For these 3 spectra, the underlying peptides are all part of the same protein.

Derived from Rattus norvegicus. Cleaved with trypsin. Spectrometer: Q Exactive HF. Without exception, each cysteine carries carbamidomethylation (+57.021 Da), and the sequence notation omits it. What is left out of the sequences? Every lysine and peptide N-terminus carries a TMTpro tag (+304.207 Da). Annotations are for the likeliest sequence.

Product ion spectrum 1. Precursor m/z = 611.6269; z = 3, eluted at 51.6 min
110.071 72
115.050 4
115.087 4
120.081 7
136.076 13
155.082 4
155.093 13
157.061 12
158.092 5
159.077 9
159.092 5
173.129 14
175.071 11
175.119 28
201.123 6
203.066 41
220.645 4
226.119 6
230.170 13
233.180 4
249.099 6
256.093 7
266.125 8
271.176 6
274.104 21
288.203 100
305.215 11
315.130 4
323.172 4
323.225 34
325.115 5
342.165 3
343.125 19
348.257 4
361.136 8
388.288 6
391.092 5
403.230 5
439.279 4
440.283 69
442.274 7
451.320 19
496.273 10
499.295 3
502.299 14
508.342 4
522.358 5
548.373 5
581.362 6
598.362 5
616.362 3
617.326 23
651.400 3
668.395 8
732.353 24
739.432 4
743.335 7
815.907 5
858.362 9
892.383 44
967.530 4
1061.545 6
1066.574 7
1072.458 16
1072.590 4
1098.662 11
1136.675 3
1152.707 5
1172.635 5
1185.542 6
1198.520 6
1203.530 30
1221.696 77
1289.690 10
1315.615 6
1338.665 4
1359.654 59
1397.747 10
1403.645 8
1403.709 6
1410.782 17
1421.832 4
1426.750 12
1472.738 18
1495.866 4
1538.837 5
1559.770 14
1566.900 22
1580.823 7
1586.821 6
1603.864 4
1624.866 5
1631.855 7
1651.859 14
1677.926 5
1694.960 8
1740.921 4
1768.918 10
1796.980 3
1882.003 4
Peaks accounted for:
m/z 175.119: y1 +R
m/z 288.203: y2 +I
m/z 403.230: y3 +D
m/z 502.299: y4 +V
m/z 617.326: y5 +D
m/z 732.353: y6 +D
m/z 892.383: y7 +C
m/z 158.092: y1-NH3
m/z 271.176: y2-NH3
m/z 256.093: internal-DAS-H2O
m/z 274.104: internal-DAS
m/z 391.092: internal-CDD
m/z 136.076: immonium Y
m/z 305.215: tag ion
Assignment: SDASLYCDDVDIR - 99%

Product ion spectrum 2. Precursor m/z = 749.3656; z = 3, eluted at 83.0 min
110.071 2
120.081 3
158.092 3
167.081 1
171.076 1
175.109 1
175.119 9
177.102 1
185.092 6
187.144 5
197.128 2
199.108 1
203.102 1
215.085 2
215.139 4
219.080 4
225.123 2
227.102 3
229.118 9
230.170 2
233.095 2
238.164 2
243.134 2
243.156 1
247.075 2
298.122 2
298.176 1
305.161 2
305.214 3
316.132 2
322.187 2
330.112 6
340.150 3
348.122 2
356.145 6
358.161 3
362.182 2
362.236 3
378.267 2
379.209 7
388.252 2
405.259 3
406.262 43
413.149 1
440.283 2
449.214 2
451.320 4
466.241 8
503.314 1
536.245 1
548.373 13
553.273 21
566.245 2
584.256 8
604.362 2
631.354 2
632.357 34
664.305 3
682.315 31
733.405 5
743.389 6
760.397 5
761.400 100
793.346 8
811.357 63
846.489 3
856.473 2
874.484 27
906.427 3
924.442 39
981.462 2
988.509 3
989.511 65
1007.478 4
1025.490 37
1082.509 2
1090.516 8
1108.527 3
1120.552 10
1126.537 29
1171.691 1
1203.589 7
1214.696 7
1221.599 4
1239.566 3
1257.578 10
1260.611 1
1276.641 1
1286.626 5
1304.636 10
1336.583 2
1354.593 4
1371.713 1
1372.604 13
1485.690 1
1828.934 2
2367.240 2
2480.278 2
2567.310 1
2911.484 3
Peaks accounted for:
m/z 175.119: y1 +R
m/z 322.187: y2 +F
m/z 379.209: y3 +G
m/z 466.241: y4 +S
m/z 553.273: y5 +S
m/z 682.315: y6 +E
m/z 811.357: y7 +E
m/z 924.442: y8 +L
m/z 1025.490: y9 +T
m/z 1126.537: y10 +T
m/z 1257.578: y11 +M
m/z 1372.604: y12 +D
m/z 1485.690: y13 +I
m/z 406.262: b1 +T
m/z 503.314: b2 +P
m/z 632.357: b3 +E
m/z 761.400: b4 +E
m/z 874.484: b5 +I
m/z 989.511: b6 +D
m/z 1120.552: b7 +M
m/z 1221.599: b8 +T
m/z 158.092: y1-NH3
m/z 305.161: y2-NH3
m/z 362.182: y3-NH3
m/z 449.214: y4-NH3
m/z 536.245: y5-NH3
m/z 664.305: y6-H2O
m/z 793.346: y7-H2O
m/z 906.427: y8-H2O
m/z 1007.478: y9-H2O
m/z 1108.527: y10-H2O
m/z 1239.566: y11-H2O
m/z 1354.593: y12-H2O
m/z 743.389: b4-H2O
m/z 856.473: b5-H2O
m/z 1203.589: b8-H2O
m/z 1304.636: b9-H2O
m/z 378.267: a1
m/z 604.362: a3
m/z 733.405: a4
m/z 846.489: a5
m/z 175.109: internal-TT-CO
m/z 185.092: internal-TT-H2O
m/z 187.144: internal-TL-CO
m/z 197.128: internal-TL-H2O
m/z 199.108: internal-PE-CO
m/z 203.102: internal-TT
m/z 215.085: internal-MT-H2O
m/z 215.139: internal-TL
m/z 219.080: internal-DM-CO
m/z 225.123: internal-EI-H2O
m/z 227.102: internal-PE
m/z 229.118: internal-ID
m/z 233.095: internal-MT
m/z 243.134: internal-EI
m/z 247.075: internal-DM
m/z 330.112: internal-DMT-H2O
m/z 340.150: internal-EID-H2O
m/z 348.122: internal-DMT
m/z 356.145: internal-PEE
m/z 358.161: internal-EID
m/z 584.256: internal-PEEID
m/z 120.081: immonium F
m/z 305.214: tag ion
Assignment: TPEEIDMTTLEESSGFR - 99%

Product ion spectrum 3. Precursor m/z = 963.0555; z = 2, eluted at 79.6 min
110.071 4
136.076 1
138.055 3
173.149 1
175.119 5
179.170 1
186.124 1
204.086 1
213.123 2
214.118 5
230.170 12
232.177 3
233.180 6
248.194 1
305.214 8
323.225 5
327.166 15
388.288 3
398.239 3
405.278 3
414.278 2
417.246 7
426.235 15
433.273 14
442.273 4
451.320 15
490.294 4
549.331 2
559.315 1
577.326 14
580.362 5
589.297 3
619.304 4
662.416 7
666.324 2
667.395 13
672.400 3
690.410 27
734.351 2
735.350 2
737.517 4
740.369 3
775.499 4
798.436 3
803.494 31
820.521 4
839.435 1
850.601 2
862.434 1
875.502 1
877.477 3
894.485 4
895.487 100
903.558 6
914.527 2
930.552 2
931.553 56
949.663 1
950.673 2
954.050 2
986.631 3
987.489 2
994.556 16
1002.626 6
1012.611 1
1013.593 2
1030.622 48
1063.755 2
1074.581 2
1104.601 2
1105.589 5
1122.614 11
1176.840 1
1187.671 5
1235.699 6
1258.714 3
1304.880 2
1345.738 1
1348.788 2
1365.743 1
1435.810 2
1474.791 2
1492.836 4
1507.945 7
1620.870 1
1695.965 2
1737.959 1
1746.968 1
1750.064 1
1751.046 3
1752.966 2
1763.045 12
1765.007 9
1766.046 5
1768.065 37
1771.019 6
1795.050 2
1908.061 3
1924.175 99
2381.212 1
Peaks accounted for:
m/z 451.320: y1 +K
m/z 580.362: y2 +E
m/z 667.395: y3 +S
m/z 798.436: y4 +M
m/z 895.487: y5 +P
m/z 994.556: y6 +V
m/z 1122.614: y7 +Q
m/z 1235.699: y8 +I
m/z 1348.788: y9 +L
m/z 1435.810: y10 +S
m/z 1492.836: y11 +G
m/z 433.273: b1 +Q
m/z 490.294: b2 +G
m/z 577.326: b3 +S
m/z 690.410: b4 +L
m/z 803.494: b5 +I
m/z 931.553: b6 +Q
m/z 1030.622: b7 +V
m/z 1258.714: b9 +PM
m/z 1345.738: b10 +S
m/z 1474.791: b11 +E
m/z 877.477: y5-H2O
m/z 1104.601: y7-H2O
m/z 1105.589: y7-NH3
m/z 559.315: b3-H2O
m/z 672.400: b4-H2O
m/z 914.527: b6-NH3
m/z 1012.611: b7-H2O
m/z 1013.593: b7-NH3
m/z 405.278: a1
m/z 549.331: a3
m/z 662.416: a4
m/z 775.499: a5
m/z 903.558: a6
m/z 1002.626: a7
m/z 954.050: p-H2O(2+)
m/z 305.214: tag ion
Assignment: QGSLIQVPMSEK - 99%

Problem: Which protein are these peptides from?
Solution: Ras-specific guanine nucleotide-releasing factor 1 (Rasgrf1, P28818).

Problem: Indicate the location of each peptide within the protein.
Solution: QGSLIQVPMSEK (460-471), SDASLYCDDVDIR (608-620), TPEEIDMTTLEESSGFR (792-808).

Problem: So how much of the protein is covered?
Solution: Covered residues: 42/1244 (3%).